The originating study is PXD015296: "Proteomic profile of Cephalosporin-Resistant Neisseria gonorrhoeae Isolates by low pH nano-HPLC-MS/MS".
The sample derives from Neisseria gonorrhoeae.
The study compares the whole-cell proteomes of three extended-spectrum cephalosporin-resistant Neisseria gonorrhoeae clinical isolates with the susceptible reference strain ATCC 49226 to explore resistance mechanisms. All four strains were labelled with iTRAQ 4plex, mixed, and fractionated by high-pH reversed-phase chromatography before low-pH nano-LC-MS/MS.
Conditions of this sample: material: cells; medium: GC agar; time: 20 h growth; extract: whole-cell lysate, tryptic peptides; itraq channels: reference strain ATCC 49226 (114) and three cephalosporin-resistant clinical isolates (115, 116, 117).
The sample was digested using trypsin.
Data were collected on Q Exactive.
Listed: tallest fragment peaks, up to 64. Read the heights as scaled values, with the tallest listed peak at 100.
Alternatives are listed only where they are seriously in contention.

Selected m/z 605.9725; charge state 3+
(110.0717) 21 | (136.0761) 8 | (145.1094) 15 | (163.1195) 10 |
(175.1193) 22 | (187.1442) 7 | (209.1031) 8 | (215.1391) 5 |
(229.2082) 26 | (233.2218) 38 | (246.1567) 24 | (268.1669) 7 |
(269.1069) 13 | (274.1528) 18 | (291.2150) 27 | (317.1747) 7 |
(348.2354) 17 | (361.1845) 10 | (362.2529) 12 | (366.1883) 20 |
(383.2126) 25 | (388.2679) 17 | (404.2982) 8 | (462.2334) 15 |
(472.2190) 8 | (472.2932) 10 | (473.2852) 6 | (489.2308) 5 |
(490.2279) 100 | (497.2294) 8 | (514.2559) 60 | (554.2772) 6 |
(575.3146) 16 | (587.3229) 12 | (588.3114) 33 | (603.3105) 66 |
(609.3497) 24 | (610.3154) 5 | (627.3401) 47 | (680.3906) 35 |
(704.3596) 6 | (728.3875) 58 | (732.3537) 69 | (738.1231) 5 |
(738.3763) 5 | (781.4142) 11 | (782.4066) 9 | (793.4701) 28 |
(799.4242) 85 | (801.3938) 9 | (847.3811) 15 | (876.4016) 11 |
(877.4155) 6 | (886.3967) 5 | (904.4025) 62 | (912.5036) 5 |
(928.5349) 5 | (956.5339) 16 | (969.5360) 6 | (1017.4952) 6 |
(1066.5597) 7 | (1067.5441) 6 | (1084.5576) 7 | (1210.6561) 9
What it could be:
* (+144.10)-ESELEN(+0.98)GIATLMHAR [99%]
Mods: an iTRAQ 4-plex tag on the N-terminus and deamidation on N6
Monoisotopic mass: 1814.8954 Da
Precursor mass error: +0.1 ppm
Cleavages seen: 14 of 14
Neutral mass: 1814.896 Da
Fragment annotation: 175.12 is y1; 246.16 is y2; 383.21 is y3; 514.26 is y4; 627.34 is y5; 728.39 is y6; 799.42 is y7; 912.50 is y8; 969.54 is y9; 1084.56 is y10; 274.15 is b1; 361.18 is b2; 490.23 is b3; 603.31 is b4; 732.35 is b5; 847.38 is b6; 904.40 is b7; 1017.50 is b8; 366.19 is y3-NH3; 497.23 is y4-NH3; 610.32 is y5-NH3; 781.41 is y7-H2O; 472.22 is b3-H2O; 886.40 is b7-H2O; 462.23 is a3; 575.31 is a4; 704.36 is a5; 876.40 is a7; 187.14 is int TL-CO; 209.10 is int HA; 215.14 is int TL; 269.11 is int MH; 110.07 is imm H; 145.11 is intact tag